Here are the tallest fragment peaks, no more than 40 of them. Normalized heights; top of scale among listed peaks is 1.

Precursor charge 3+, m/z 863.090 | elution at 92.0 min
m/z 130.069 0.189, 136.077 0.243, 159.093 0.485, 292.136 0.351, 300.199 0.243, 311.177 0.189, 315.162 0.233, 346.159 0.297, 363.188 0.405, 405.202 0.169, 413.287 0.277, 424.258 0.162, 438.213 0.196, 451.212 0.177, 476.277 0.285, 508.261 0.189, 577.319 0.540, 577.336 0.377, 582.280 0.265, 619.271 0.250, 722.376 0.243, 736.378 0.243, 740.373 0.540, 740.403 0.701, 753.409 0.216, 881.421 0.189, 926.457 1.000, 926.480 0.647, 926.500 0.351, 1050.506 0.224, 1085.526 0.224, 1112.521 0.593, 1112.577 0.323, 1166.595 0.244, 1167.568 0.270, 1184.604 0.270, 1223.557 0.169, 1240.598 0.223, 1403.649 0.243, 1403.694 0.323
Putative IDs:
* GGASGPVNISTSGVYQWWYTIGMR, probability 0.90
Molecular formula: C117H171N31O34S | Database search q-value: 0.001 | Source protein: Photosystem I P700 chlorophyll a apoprotein A2 (psaB, P09144) | Order not shown by the fragments: G1-G13, T20-I21, G22-R24
Peak identities: immonium Y (136.077), immonium W (159.093), y3-NH3 (346.159), y3 (363.188), internal PVNI (424.258), b7-H2O (508.261), y5 (577.319), y6-H2O (722.376), y6 (740.373), y7 (926.457), b13 (1085.526), y8 (1112.521), b14-H2O (1166.595), b14-NH3 (1167.568), b14 (1184.604), y9-NH3 (1223.557), y9 (1240.598), y10 (1403.649)

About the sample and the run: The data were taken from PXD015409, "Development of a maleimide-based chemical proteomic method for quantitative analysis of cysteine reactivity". The sample comes from Chlamydomonas reinhardtii. The study develops a chemical proteomic method that uses the thiol-specific probe N-propargylmaleimide to label reactive cysteines and quantify site-specific cysteine reactivity. The material is wild-type Chlamydomonas reinhardtii cells grown to mid-log phase. Sample conditions: strain: CC-2895 6145c mt-; genotype: wild type; material: cells; medium: Tris-acetate-phosphate (TAP); time: mid-log phase; treatment: N-propargylmaleimide labelling. The proteins underwent trypsin digestion. The measurements were made on TripleTOF 5600.